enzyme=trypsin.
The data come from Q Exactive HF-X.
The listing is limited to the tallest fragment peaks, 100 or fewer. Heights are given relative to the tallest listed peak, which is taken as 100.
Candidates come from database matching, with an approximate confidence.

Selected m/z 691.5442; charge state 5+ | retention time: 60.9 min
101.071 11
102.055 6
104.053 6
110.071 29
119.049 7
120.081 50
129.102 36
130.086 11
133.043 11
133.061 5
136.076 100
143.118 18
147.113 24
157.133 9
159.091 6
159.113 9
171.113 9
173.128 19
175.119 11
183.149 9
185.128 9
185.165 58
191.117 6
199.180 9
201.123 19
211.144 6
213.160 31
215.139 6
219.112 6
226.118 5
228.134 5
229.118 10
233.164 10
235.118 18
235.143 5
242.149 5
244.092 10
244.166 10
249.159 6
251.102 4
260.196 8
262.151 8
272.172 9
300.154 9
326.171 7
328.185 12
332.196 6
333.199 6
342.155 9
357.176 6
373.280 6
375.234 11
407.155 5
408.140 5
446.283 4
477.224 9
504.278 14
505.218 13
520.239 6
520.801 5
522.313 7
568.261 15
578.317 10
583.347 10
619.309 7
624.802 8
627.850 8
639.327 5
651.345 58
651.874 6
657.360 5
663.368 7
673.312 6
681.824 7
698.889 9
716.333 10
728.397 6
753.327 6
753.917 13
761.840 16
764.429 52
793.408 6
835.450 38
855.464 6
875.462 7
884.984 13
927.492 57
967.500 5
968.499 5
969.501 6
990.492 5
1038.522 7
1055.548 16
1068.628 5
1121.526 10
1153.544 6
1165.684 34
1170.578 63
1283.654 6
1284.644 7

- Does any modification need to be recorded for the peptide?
  Yes. The peptide carries the following: carbamidomethylation on C13.

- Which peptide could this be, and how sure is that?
  HPPEDGKPNYLNC[Carbamidomethyl]YVYGFHPPQIEIDLLK
Certainty: 99%
Also possible: none

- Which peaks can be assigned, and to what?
  147.113 → y1 +K
260.196 → y2 +L
373.280 → y3 +L
1068.628 → y9
1165.684 → y10 +P
583.347 → y10++
651.874 → y11++ +H
753.917 → y13++ +GF
835.450 → y14++ +Y
884.984 → y15++ +V
235.118 → b2 +HP
568.261 → b10++
624.802 → b11++ +L
681.824 → b12++ +N
761.840 → b13++ +C[Carbamidomethyl]
129.102 → y1-H2O
130.086 → y1-NH3
673.312 → b12-NH3++
753.327 → b13-NH3++
342.155 → int GFH
505.218 → int YGFH
101.071 → imm. Q
102.055 → imm. E
110.071 → imm. H
120.081 → imm. F
133.043 → imm. C(cam)
136.076 → imm. Y
Apparently also in the isolation window: VLDQYIFELSR, charge 2, m/z 691.87; its peaks: y1 175.119, b2 213.160, y2 262.151, b3 328.185, y3 375.234, y4 504.278, b5 619.309, y5 651.345, y6 764.429, y7 927.492, y8 1055.548, y9 1170.578, y10 1283.654